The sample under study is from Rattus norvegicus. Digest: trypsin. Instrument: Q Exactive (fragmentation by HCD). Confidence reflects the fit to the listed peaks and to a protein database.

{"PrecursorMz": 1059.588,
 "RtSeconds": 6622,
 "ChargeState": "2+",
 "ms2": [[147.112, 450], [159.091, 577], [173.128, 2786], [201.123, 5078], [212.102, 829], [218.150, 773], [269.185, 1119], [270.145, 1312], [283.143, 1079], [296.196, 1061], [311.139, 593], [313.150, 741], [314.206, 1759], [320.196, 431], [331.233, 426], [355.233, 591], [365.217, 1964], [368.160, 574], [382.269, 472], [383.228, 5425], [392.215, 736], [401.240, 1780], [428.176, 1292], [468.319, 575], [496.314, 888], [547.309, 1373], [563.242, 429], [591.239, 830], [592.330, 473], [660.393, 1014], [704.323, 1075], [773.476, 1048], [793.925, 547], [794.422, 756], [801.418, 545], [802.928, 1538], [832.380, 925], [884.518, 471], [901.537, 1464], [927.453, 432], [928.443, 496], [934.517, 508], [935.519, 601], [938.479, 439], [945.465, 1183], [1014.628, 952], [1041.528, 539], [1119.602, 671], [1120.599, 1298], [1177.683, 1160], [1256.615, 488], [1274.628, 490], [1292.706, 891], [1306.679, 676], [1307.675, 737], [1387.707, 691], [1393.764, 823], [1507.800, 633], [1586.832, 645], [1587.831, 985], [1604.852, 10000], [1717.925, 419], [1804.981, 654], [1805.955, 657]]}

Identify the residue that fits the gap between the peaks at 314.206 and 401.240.
Taking the difference yields 87.034, in agreement with serine (S), residue mass 87.032.

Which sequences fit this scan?
SLLSLPNTDYIQLLSEIAK 99%

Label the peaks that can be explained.
147.112,y1
218.150,y2
331.233,y3
547.309,y5
660.393,y6
773.476,y7
901.537,y8
1014.628,y9
1177.683,y10
1292.706,y11
1393.764,y12
1507.800,y13
1604.852,y14
802.928,y14^2
1717.925,y15
1804.981,y16
201.123,b2
314.206,b3
401.240,b4
1586.832,y14-18
1587.831,y14-17
793.925,y14-18^2
794.422,y14-17^2
296.196,b3-18
383.228,b4-18
496.314,b5-18
173.128,a2
212.102,internal PN
313.150,internal PNT
355.233,internal IQL
428.176,internal PNTD
468.319,internal IQLL
591.239,internal PNTDY
704.323,internal PNTDYI